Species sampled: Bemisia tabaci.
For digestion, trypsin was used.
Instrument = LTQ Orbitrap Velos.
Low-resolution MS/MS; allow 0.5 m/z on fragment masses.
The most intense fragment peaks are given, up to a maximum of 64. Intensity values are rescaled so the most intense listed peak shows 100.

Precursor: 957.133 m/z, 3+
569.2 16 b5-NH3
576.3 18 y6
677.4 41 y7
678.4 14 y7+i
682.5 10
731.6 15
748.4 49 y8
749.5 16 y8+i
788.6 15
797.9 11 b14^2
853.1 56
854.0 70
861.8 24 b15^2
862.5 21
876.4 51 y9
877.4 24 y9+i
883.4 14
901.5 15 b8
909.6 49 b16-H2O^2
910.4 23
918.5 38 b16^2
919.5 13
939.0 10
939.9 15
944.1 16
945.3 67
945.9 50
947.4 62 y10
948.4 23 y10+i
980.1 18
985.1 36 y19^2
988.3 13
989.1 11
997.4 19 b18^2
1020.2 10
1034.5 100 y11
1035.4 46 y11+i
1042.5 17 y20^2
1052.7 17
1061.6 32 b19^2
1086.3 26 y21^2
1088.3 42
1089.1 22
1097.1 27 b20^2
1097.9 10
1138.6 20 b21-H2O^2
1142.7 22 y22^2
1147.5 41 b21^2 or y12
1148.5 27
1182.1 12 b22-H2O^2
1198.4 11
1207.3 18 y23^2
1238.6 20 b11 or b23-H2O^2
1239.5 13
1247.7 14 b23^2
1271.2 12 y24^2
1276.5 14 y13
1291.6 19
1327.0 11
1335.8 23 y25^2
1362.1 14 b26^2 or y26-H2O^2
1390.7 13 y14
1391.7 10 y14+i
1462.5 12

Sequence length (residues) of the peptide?
27 residues long.

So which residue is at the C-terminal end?
Lysine, i.e. K.

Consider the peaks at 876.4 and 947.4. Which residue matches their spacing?
The peaks are 71.0 apart, matching alanine (A) with residue mass 71.0.

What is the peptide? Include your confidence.
1. QAEQELSDAHEQLNELSAQATSISAAK	99%